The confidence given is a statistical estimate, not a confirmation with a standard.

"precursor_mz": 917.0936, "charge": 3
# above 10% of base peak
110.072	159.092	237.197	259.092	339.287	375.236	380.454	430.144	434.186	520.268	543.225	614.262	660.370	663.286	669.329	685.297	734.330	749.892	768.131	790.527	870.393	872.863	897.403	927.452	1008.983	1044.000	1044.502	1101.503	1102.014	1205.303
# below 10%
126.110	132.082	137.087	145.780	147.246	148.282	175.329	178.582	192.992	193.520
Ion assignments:
y3 +SIR 375.236
y6 +GLD 660.370
y11++ 669.329
y14++ +TWD 870.393
y17++ +AYL 1044.000
y18++ +D 1101.503
b5 663.286
b6 +A 734.330
b7 +Y 897.403
imm(H) 110.072
imm(W) 159.092
y17++ isotope 1044.502
y18++ isotope 1102.014
Peptide call: (-17.03)-QIWHDAYLTWDRDQYDGLDSIR
Conf.: very likely
Also possible: none in contention
Modifications: cyclisation to pyroglutamate on the N-terminus
Chemical formula: C124H173N33O39
Monoisotopic mass: 2748.2568 Da
Error: +0.8 ppm
Matched intensity: 63%
Organism: Homo sapiens
Observed mass: 2748.259 Da
Order taken from the database: Q1-H4, T9-D11, R12-D16, G17-D19, S20-R22

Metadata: The biological material was derived from Homo sapiens. Cleaved with trypsin. How were the ions fragmented? By HCD.